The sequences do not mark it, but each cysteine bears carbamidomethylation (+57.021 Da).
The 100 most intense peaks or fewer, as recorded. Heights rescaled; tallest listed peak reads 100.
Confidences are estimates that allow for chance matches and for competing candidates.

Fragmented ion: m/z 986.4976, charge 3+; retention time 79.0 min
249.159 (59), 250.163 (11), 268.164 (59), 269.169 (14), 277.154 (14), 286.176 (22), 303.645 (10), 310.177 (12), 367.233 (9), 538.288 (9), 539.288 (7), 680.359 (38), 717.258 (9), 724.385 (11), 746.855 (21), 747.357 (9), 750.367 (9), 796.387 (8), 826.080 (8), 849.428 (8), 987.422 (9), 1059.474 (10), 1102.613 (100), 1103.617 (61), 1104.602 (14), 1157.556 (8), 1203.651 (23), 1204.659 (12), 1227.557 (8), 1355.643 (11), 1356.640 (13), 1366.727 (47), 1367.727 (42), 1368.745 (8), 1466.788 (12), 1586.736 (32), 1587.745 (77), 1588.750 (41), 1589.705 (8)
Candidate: YITDKEVASGYQHVYTPPIASVDLYK (90%)
Calculated monoisotopic mass: 2956.4858 Da
Precursor error: -5.0 ppm
Explained intensity: 54%
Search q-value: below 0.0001
Protein: Threonine--tRNA ligase (thrS, Q8DT12)
Taxon: Streptococcus mutans
Observed mass: 2956.471 Da
Residues the ladder does not order: Y1-I2, T3-E6, A8-Q12, P17-A20, S21-V22, D23-L24, Y25-K26
Ion assignments: [(310.177, "y2+"), (538.288, "y4+"), (724.385, "y6+"), (1102.613, "y10+"), (1203.651, "y11+"), (1366.727, "y12+"), (277.154, "b2+"), (750.367, "b6+"), (849.428, "b7+"), (1355.643, "b12+"), (746.855, "b13++"), (796.387, "b14++"), (249.159, "a2+"), (250.163, "a2+ M+1"), (747.357, "b13++ M+1"), (1103.617, "y10+ M+1"), (1204.659, "y11+ M+1"), (1356.640, "b12+ M+1"), (1367.727, "y12+ M+1")]

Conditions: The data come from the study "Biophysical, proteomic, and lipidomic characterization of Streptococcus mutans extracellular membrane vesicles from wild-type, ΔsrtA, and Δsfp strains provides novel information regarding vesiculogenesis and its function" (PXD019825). In terms of species, the sample is from Streptococcus mutans serotype C. Sample details: material: cytoplasmic membrane; medium: Terleckyj defined medium; genotype: srtA deletion. Cleaved with trypsin. The peptides were measured on Q Exactive HF.